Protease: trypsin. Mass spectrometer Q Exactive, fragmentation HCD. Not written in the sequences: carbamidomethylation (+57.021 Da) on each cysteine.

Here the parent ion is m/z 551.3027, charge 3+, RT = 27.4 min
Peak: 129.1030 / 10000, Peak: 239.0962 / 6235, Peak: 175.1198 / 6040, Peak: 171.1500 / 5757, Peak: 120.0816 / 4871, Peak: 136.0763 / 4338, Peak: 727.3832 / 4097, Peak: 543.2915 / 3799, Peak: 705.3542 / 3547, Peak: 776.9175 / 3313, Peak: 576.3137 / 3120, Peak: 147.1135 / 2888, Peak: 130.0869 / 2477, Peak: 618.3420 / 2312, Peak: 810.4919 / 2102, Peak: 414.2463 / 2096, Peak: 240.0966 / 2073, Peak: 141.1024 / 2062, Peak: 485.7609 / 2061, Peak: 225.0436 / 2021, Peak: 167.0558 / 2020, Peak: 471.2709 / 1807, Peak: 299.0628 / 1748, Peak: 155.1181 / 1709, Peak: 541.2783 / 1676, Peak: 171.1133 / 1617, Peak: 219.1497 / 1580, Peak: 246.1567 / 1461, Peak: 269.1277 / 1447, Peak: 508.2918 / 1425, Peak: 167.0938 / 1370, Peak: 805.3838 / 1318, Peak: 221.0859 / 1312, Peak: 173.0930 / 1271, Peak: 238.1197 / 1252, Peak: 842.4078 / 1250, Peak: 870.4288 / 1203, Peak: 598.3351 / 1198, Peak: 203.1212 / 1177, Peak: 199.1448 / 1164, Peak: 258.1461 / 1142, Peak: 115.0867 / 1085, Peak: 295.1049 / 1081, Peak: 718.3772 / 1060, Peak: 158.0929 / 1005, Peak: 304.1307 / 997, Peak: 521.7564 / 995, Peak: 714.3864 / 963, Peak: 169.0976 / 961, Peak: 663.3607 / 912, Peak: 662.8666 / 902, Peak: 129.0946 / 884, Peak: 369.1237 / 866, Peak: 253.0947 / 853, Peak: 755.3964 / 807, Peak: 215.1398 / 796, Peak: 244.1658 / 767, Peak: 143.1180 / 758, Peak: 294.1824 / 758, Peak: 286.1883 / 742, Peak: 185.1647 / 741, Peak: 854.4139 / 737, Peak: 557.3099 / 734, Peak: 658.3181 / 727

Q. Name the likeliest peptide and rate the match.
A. VVENRVIHESSNLR, 99%

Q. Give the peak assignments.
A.
158.0929 y1-NH3
171.1500 a2
175.1198 y1
199.1448 b2
471.2709 y4-H2O
576.3137 y5
598.3351 b5
662.8666 y11++
705.3542 y6
718.3772 y12-H2O++
727.3832 y12++
776.9175 y13++
810.4919 b7
842.4078 y7

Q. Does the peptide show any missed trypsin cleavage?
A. 1, after R5.

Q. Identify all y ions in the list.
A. y1, y5, y6, y7, y11, y12 and y13.

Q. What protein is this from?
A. Hydrazine synthase subunit beta (kuste2859, Q1Q0T4, Kuenenia stuttgartiensis), residues 214 to 227 (other genes whose proteins hold it: 2).

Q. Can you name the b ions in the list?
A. b2, b5 and b7.